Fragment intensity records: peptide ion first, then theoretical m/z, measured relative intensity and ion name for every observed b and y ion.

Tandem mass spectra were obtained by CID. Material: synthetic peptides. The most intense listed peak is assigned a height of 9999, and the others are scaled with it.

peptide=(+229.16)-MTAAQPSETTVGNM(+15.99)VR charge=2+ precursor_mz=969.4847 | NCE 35
[
732.391 [9999] <b5>
1206.578 [8300] <y11>
604.333 [3000] <b4>
533.295 [1899] <b3>
893.451 [1700] <y8>
1045.519 [1600] <b8>
916.476 [1500] <b7>
1334.637 [1300] <y12>
1577.759 [1300] <y15>
1022.494 [1200] <y9>
1346.682 [1200] <b11>
462.258 [1100] <b2>
1405.674 [1100] <y13>
361.211 [900] <b1>
592.287 [800] <y5>
829.444 [800] <b6>
1476.711 [700] <y14>
1763.851 [600] <b15>
1146.566 [500] <b9>
792.403 [400] <y7>
1247.614 [400] <b10>
691.356 [300] <y6>
1403.704 [300] <b12>
1517.747 [300] <b13>
603.793 [200] <y11++>
1109.526 [200] <y10>
1664.782 [200] <b14>
]

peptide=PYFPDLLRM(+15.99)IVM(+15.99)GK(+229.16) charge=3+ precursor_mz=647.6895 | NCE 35
[
767.438 [9999] <y11++>
840.973 [4799] <y12++>
408.192 [1700] <b3>
261.123 [1500] <b2>
580.333 [1100] <y3>
631.834 [1100] <b10++>
604.856 [900] <y8++>
620.271 [900] <b5>
661.398 [900] <y9++>
681.368 [900] <b11++>
548.314 [700] <y7++>
754.886 [600] <b12++>
433.297 [500] <y2>
376.276 [400] <y1>
922.504 [400] <y13++>
575.292 [300] <b9++>
679.401 [300] <y4>
718.912 [300] <y10++>
733.356 [300] <b6>
290.670 [200] <y3++>
505.245 [200] <b4>
783.396 [200] <b13++>
846.440 [200] <b7>
340.204 [100] <y4++>
501.774 [100] <b8++>
]

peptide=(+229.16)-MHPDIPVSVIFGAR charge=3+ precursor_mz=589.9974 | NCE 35
[
355.678 [9999] <b4++>
473.279 [8100] <y9++>
823.433 [7299] <b5>
412.220 [7099] <b5++>
945.552 [6699] <y9>
498.270 [5000] <b2>
749.430 [4899] <y7>
510.281 [3798] <b7++>
563.330 [3601] <y5>
635.861 [3501] <y12++>
460.747 [2500] <b6++>
450.246 [2400] <y4>
553.797 [1999] <b8++>
659.873 [1999] <b10++>
733.407 [1999] <b11++>
529.821 [1800] <y10++>
710.349 [1800] <b4>
662.398 [1500] <y6>
848.499 [1400] <y8>
603.331 [1000] <b9++>
303.178 [800] <y3>
1058.636 [500] <y10>
298.165 [400] <b3++>
361.211 [400] <b1>
704.391 [400] <y13++>
175.119 [300] <y1>
424.753 [200] <y8++>
595.322 [200] <b3>
761.918 [200] <b12++>
797.437 [200] <b13++>
1019.555 [200] <b7>
249.638 [100] <b2++>
282.169 [100] <y5++>
375.219 [100] <y7++>
]

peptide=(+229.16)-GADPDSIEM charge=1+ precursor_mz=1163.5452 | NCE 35
[
473.256 [9999] <b3>
685.335 [4699] <b5>
1014.494 [3701] <b8>
885.452 [1800] <b7>
772.367 [1200] <b6>
358.229 [300] <b2>
691.297 [300] <y6>
]

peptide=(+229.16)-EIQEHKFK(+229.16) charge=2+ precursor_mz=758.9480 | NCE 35
[
376.276 [9999] <y1>
1141.620 [4499] <b7>
600.355 [3999] <b3>
917.541 [3798] <y5>
1158.683 [3501] <y7>
359.213 [2900] <b1>
729.398 [2400] <b4>
571.314 [2300] <b7++>
1045.599 [1500] <y6>
579.845 [900] <y7++>
472.297 [800] <b2>
433.732 [400] <b5++>
523.344 [400] <y2>
651.439 [300] <y3>
788.498 [300] <y4>
459.274 [200] <y5++>
]

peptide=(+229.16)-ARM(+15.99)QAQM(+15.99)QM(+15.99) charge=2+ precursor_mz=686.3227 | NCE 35
[
603.800 [9999] <b8++>
604.344 [5000] <b3>
457.308 [2500] <b2>
640.243 [2500] <y5>
]

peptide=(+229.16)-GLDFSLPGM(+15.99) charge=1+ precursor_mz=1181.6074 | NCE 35
[
862.487 [9999] <b6>
749.403 [2800] <b5>
515.303 [1999] <b3>
662.371 [900] <b4>
1016.561 [700] <b8>
959.540 [300] <b7>
400.276 [100] <b2>
]

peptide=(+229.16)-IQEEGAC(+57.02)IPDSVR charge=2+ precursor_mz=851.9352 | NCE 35
[
1342.651 [9999] <b10>
1130.571 [9110] <b8>
361.219 [8886] <y3>
1360.616 [7333] <y12>
974.472 [6445] <y9>
1017.487 [6445] <b7>
573.299 [6000] <y5>
729.398 [5776] <b4>
600.355 [4777] <b3>
343.254 [4665] <b1>
1103.515 [4665] <y10>
680.812 [3110] <y12++>
471.313 [2778] <b2>
1232.558 [2778] <y11>
786.419 [2221] <b5>
1528.751 [1777] <b12>
343.695 [1444] <y6++>
686.383 [1444] <y6>
857.457 [1333] <b6>
917.451 [1111] <y8>
476.246 [555] <y4>
616.782 [555] <y11++>
274.187 [333] <y2>
1429.683 [333] <b11>
459.229 [222] <y8++>
846.414 [222] <y7>
1227.624 [222] <b9>
]